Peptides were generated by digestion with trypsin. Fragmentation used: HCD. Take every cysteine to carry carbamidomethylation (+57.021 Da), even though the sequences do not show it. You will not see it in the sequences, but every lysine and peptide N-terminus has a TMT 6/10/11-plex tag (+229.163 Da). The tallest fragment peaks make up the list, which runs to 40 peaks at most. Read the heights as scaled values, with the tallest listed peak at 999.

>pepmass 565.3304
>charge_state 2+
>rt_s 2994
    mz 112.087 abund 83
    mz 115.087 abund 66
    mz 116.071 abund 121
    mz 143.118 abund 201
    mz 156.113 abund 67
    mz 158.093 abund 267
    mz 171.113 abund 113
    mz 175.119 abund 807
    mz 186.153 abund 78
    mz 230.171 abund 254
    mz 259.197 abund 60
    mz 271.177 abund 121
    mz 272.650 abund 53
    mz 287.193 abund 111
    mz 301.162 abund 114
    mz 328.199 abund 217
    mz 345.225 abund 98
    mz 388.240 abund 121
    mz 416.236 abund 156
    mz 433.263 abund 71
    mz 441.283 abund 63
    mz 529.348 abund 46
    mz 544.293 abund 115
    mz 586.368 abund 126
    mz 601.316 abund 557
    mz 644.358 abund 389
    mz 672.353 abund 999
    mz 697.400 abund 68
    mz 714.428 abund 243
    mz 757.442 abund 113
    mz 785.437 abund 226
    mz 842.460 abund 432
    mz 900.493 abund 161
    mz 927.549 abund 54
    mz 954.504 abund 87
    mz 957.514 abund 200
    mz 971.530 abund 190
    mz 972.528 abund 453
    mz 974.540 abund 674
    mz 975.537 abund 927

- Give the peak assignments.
  immonium R-NH3: 112.087
IG-CO internal: 143.118
y1-NH3: 158.093
IG internal: 171.113
y1: 175.119
cleaved tag: 230.171
a1: 259.197
y2-NH3: 271.177
b1: 287.193
y3-NH3: 328.199
y3: 345.225
a2: 388.240
b2: 416.236
y4-NH3: 441.283
y5: 529.348
b3: 544.293
y6: 586.368
b4: 601.316
a5: 644.358
b5: 672.353
y7-NH3: 697.400
y7: 714.428
a6: 757.442
b6: 785.437
b7: 842.460

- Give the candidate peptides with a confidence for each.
  GEQGAIGLR, very strong

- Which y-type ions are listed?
  y1, y3, y5, y6 and y7.

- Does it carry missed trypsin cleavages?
  It has none.